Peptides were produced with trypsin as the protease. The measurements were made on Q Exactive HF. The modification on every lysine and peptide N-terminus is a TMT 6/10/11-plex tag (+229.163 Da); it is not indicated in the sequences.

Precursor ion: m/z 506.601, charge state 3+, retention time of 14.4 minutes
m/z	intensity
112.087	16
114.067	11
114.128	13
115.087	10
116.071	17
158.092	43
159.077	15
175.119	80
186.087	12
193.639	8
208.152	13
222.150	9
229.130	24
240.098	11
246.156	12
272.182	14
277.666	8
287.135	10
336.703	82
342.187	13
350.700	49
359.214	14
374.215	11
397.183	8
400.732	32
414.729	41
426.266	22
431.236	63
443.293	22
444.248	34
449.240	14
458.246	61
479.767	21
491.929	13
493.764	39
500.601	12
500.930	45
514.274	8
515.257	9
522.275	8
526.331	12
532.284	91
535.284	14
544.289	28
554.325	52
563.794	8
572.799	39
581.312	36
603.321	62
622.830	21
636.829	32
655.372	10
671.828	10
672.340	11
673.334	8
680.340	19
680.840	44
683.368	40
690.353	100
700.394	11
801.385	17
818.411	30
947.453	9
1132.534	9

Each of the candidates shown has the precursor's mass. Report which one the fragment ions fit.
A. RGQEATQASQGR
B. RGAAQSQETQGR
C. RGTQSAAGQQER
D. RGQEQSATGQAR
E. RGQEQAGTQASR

D, namely RGQEQSATGQAR. Ion matches (b and y): 10 for A, 7 for B, 8 for C, 22 for D and 12 for E.

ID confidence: confident
Assignments:
175.119	y1
246.156	y2
374.215	y3
431.236	y4
532.284	y5
603.321	y6
690.353	y7
818.411	y8
947.453	y9
1132.534	y11
193.639	b1++
443.293	b2
222.150	b2++
700.394	b4
350.700	b4++
414.729	b5++
458.246	b6++
493.764	b7++
544.289	b8++
572.799	b9++
636.829	b10++
672.340	b11++
158.092	y1-NH3
229.130	y2-NH3
514.274	y5-H2O
515.257	y5-NH3
801.385	y8-NH3
426.266	b2-NH3
554.325	b3-NH3
277.666	b3-NH3++
683.368	b4-NH3
342.187	b4-NH3++
449.240	b6-H2O++
535.284	b8-H2O++
563.794	b9-H2O++
500.601	p-H2O+++
500.930	p-NH3+++
159.077	int SA
186.087	int GQ
287.135	int QSA
112.087	immonium R-NH3